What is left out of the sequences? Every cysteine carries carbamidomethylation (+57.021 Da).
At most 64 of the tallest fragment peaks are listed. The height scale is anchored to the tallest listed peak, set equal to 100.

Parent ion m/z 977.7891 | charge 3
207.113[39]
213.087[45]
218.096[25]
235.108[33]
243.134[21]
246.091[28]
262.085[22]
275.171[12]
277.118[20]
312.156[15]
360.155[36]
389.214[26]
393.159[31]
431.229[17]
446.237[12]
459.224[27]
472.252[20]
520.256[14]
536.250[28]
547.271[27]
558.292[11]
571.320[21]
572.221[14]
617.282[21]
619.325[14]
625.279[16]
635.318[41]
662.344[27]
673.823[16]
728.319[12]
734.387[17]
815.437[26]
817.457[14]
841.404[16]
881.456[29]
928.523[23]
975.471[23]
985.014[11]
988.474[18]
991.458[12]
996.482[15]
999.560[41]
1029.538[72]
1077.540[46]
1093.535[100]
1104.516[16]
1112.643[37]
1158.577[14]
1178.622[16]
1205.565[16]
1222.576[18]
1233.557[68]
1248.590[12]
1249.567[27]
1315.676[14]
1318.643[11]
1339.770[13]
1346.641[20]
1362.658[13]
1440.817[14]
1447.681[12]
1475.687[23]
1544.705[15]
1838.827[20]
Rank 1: NMFIRPTDEELESFEPDFVVM(ox)NGAK
How sure: very strong
Modifications: oxidation on M21
Chemical formula: C129H195N31O43S2
Mass error: -0.4 ppm
Share of listed intensity explained: 71%
Bonds covered: 17 of 24
From protein: Phosphoenolpyruvate carboxykinase (ATP) (pckA, B6EGP7)
Precursor neutral mass: 2930.345 Da
Order not shown by the fragments: N1-M2, I4-R5, P6-D8, S13-F14, G23-K25
Fragment ions:
internal SF-CO 207.113
internal PD 213.087
a_2 218.096
internal SF 235.108
internal EL 243.134
b_2 246.091
internal M(ox)N 262.085
y_3 275.171
internal FE 277.118
internal PDF 360.155
y_4 389.214
b_3 393.159
internal PDFV 459.224
y_5-CH4SO 472.252
y_5 536.250
y_10^2+ 547.271
internal PDFVV 558.292
y_6-CH4SO 571.320
internal PTDEE 572.221
b_10^2+ 617.282
y_6 635.318
b_5 662.344
b_11^2+ 673.823
y_7 734.387
y_8-CH4SO 817.457
y_8 881.456
b_8 975.471
y_9 996.482
y_10-CH4SO 1029.538
y_10 1093.535
b_9 1104.516
y_11-CH4SO 1158.577
a_10 1205.565
y_11 1222.576
b_10 1233.557
a_11 1318.643
b_11 1346.641
a_12 1447.681
b_12 1475.687
b_13-H2O 1544.705
b_15 1838.827

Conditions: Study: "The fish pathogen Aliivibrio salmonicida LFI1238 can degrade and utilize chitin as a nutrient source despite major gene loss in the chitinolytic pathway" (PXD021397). The sample was sourced from Aliivibrio salmonicida LFI1238. The sample: strain: LFI1238; medium: minimal medium with 1% beta-chitin as sole carbon source; time: mid-exponential phase. The sample was digested using trypsin. Recorded with HCD fragmentation (instrument: Q Exactive).